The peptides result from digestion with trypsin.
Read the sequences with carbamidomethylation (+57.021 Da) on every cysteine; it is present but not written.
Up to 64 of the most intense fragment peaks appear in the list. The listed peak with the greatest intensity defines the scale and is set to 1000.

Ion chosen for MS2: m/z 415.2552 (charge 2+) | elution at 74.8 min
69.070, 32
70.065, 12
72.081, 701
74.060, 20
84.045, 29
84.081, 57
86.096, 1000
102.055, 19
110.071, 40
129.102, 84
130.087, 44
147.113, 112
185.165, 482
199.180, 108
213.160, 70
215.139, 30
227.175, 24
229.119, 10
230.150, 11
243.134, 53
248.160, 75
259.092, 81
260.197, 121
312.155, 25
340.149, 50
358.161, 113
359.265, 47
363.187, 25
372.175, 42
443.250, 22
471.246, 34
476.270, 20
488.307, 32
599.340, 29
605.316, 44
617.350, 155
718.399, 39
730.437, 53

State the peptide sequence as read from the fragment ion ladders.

A neutral mass of 828.496 Da follows from the precursor at m/z 415.2552 with charge 2+.

y fragments, read from the C-terminus, starting with one water and one proton (19.018):
y1 147.113: +128.095 = K
y2 260.197: +113.084 = L/I
y3 359.265: +99.068 = V
y4 488.307: +129.042 = E
y5 617.350: +129.043 = E
y6 730.437: +113.087 = L/I
Remaining mass between the last y ion and MH+: 99.07 = V

b ions: N-terminus first, starting mass one proton (1.007):
b2 213.160: +212.153 = perhaps L/I + V (order unknown)
b4 471.246: +258.086 = a mass that would fit E + E
Between the last b ion and the whole peptide (MH+ - H2O): 340.25 = an unread stretch

Peptide matched to the spectrum: VIEEVLK, computed mass 828.496 Da. Telling L from I takes more than these masses.

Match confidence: 0.99
Assignments:
ion	m/z
y1	147.113
y2	260.197
y3	359.265
y4	488.307
y5	617.350
y6	730.437
b2	213.160
b4	471.246
y1-18	129.102
y1-17	130.087
y5-18	599.340
a2	185.165
a4	443.250
IE-28 internal	215.139
EV internal	229.119
IE internal	243.134
EE internal	259.092
EEV-18 internal	340.149
EEV internal	358.161
IEE internal	372.175
immonium V	72.081
immonium E-18	84.045
immonium K-17	84.081
immonium L/I	86.096
immonium E	102.055